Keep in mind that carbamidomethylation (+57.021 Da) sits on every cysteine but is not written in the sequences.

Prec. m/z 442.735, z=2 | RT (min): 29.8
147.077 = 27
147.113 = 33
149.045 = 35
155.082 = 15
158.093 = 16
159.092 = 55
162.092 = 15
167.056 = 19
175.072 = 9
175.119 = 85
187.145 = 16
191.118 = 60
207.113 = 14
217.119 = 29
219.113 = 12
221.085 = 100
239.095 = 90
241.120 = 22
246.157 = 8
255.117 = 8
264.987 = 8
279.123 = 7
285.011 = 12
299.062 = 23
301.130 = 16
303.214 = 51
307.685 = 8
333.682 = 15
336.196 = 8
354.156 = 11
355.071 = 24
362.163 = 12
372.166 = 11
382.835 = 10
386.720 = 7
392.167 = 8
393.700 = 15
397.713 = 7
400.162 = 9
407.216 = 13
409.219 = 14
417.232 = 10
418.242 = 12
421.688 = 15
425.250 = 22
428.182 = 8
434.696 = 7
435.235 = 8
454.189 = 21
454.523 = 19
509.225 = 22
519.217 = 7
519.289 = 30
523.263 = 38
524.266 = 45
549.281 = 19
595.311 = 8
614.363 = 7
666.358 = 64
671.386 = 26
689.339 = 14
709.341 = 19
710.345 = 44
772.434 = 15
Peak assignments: 175.12 y1 | 303.21 y2 | 418.24 y3 | 519.29 y4 | 666.36 y5 | 333.68 y5^2 | 407.22 y6^2 | 219.11 b2 | 710.35 b6 | 158.09 y1-17 | 191.12 a2
Call: AFFTDKR (prob. 99%)
Mods: none
Molecular formula: C41H61N11O11
Explained intensity: 28%
Bond coverage: 6 of 6
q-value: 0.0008
Protein: Uncharacterized protein (CHLRE_07g349200v5, A0A2K3DL49)
Residues: 35-41
Order not shown by the fragments: none

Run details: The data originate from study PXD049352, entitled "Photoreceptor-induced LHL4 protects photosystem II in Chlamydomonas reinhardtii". This one is from Chlamydomonas reinhardtii. Enzyme used for proteolysis: trypsin. Spectra from Orbitrap Exploris 480.